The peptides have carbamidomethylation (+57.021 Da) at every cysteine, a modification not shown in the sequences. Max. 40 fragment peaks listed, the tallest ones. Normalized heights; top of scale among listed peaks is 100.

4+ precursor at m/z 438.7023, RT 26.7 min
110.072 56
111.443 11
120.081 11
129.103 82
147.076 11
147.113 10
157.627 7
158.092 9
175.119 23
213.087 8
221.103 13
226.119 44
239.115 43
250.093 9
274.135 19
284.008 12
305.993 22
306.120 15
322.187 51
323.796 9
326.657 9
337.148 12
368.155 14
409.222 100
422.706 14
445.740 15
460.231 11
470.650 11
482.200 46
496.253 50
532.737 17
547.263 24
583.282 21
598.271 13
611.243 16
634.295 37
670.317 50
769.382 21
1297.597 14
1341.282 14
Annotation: 175.119 y1, 322.187 y2, 409.222 y3, 496.253 y4, 583.282 y5, 670.317 y6, 769.382 y7, 239.115 b2, 368.155 b3, 482.200 b4, 611.243 b5, 306.120 b5++, 158.092 y1-NH3, 326.657 y6-H2O++, 221.103 b2-H2O, 532.737 b9-H2O++, 110.072 imm H, 120.081 imm F
Peptide matches: {"HTENEEDKVSSSSFR": "near certain"}
Modifications: none | Calculated monoisotopic mass: 1750.7758 Da | From protein: Bifunctional coenzyme A synthase (COASY, Q13057) | Position in protein: 323-337 | Species: Homo sapiens

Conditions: The origin of the sample is Homo sapiens. Proteins were digested with trypsin. Fragmentation type: HCD.